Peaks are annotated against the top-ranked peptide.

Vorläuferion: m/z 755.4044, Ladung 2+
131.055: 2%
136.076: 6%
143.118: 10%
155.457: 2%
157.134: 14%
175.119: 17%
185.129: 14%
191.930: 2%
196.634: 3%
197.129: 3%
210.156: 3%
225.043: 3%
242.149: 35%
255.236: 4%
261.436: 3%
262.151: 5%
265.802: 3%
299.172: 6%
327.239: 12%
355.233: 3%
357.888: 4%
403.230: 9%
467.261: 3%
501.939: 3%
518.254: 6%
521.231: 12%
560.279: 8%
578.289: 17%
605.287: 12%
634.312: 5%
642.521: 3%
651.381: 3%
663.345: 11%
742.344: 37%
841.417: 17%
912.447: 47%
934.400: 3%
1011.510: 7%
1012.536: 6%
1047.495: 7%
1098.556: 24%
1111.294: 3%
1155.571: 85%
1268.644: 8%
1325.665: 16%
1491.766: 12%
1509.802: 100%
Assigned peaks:
- 157.134: a2
- 175.119: y1
- 185.129: b2
- 242.149: b3
- 327.239: a4
- 355.233: b4
- 403.230: y3
- 518.254: y4
- 578.289: y11(2+)
- 605.287: y5
- 651.381: b8-18
- 663.345: y13(2+)
- 742.344: y6
- 841.417: y7
- 912.447: y8
- 1011.510: y9
- 1098.556: y10
- 1155.571: y11
- 1268.644: y12
- 1325.665: y13
- 1509.802: precursor
Sequence: ALGIGSVAVHSDIDR (99%)
Intensity explained: 80%
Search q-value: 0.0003

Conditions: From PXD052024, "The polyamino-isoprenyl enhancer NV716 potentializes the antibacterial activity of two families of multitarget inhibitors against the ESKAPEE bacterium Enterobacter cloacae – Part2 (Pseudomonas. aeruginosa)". The sample derives from Pseudomonas aeruginosa BWHPSA046. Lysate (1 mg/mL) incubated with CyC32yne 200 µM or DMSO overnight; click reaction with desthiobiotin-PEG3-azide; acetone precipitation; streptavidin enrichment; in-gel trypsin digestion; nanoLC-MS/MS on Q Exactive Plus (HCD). Experimental condition: strain: PAO1; material: total cell lysate; extract: streptavidin enrichment of desthiobiotin-clicked proteins. The proteins had been digested by trypsin. Source instrument: Q Exactive Plus. Fragment peaks have been charge-reduced to 1+ wherever their charge could be determined.